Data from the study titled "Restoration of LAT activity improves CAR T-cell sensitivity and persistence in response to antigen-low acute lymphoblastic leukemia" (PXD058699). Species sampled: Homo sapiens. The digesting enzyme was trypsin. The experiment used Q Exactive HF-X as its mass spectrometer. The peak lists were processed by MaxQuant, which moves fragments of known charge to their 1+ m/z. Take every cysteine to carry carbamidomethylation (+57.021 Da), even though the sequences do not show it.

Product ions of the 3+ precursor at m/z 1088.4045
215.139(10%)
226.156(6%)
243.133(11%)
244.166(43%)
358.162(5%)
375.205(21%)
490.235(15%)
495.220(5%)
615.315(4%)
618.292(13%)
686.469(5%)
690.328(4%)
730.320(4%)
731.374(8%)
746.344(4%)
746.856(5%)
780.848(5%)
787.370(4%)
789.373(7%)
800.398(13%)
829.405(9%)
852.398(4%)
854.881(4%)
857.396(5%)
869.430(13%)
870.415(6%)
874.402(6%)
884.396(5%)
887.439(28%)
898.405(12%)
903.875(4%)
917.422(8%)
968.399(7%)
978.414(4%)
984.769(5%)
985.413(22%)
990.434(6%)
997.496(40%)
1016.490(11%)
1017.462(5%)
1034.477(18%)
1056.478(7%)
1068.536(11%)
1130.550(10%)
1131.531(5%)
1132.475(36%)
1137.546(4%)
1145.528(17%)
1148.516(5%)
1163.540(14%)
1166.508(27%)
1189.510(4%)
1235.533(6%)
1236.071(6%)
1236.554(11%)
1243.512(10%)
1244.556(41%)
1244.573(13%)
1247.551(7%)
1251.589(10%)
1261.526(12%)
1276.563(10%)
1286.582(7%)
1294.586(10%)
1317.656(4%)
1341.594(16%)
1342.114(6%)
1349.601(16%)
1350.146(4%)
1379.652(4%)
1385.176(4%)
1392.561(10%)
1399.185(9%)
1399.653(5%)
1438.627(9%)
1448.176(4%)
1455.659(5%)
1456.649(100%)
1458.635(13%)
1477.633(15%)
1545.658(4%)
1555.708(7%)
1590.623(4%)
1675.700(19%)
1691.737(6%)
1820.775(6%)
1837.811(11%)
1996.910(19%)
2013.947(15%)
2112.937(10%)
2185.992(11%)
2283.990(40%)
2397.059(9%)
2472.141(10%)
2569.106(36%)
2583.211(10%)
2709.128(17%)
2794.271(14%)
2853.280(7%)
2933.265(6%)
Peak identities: a2 (215.139) | y2-H2O (226.156) | b2 (243.133) | y2 (244.166) | b3 (358.162) | y3 (375.205) | y4 (490.235) | y5 (618.292) | y6 (731.374) | y7-H3PO4 (800.398) | b7 (829.405) | y8-H3PO4 (887.439) | y8 (985.413) | b9-H3PO4 (997.496) | b10-H3PO4 (1068.536) | y9 (1132.475) | y10-H3PO4 (1163.540) | b10 (1166.508) | b11-H3PO4 (1235.533) | y10-H2O (1243.512) | y10 (1261.526) | y11-H3PO4 (1294.586) | y11 (1392.561) | b13-H3PO4 (1477.633) | y13-H3PO4 (1590.623)
Candidate: LEDSEVRS(+79.97)VAS(+79.97)NQS(+79.97)EMEFSS(+79.97)LQDMPK
Confidence: 0.85
Competing matches: LEDS(+79.97)EVRSVAS(+79.97)NQS(+79.97)EMEFSS(+79.97)LQDMPK, probability 0.10
Modifications: phosphorylation on S8, phosphorylation on S11, phosphorylation on S14 and phosphorylation on S20
Chemical formula: C121H199N33O60P4S2
Mass error: -0.3 ppm
Share of listed intensity explained: 34%
Protein: Cell cycle and apoptosis regulator protein 2 (CCAR2, Q8N163)
Protein positions: 668-693
Species: Homo sapiens
Residues the ladder does not order: L1-E2, S4-R7, S8-A10, S11-E15, S19-S20, P25-K26